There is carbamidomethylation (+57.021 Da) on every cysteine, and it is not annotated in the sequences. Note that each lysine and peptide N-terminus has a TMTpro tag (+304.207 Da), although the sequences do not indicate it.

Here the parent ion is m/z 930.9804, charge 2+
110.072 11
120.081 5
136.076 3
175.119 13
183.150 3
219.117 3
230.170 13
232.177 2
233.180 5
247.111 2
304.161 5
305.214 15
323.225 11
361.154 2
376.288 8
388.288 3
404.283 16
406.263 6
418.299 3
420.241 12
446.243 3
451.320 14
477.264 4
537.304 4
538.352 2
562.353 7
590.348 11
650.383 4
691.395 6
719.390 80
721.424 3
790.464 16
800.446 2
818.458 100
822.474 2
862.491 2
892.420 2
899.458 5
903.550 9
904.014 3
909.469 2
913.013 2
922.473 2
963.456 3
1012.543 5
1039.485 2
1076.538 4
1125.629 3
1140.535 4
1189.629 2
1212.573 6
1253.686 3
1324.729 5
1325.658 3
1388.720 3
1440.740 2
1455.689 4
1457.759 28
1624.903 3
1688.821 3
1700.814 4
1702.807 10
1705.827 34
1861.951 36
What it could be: {"TMLATGFTMVAEER": "90%"}
Modifications: only the fixed ones | Share of listed intensity explained: 12% | Stretches of unproven order: G6-E12
Fragment annotation: 305.214 intact tag | 175.119 y1 | 406.263 b1 | 304.161 y2 | 120.081 imm. F | 1140.535 y10 | 650.383 b3 | 537.304 b2 | 1455.689 y13 | 721.424 b4 | 922.473 p-NH3++ | 1039.485 y9 | 822.474 b5

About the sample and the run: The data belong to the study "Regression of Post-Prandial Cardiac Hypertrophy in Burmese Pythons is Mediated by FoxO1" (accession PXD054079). Sample from Python bivittatus. Sample conditions: material: heart ventricle tissue; mixed: pooled feeding timepoints (TMT multiplex). Digestion enzyme: trypsin. Data were collected on Q Exactive HF-X. Multiply charged fragments may be listed at their singly charged m/z, since the data were charge-deconvoluted.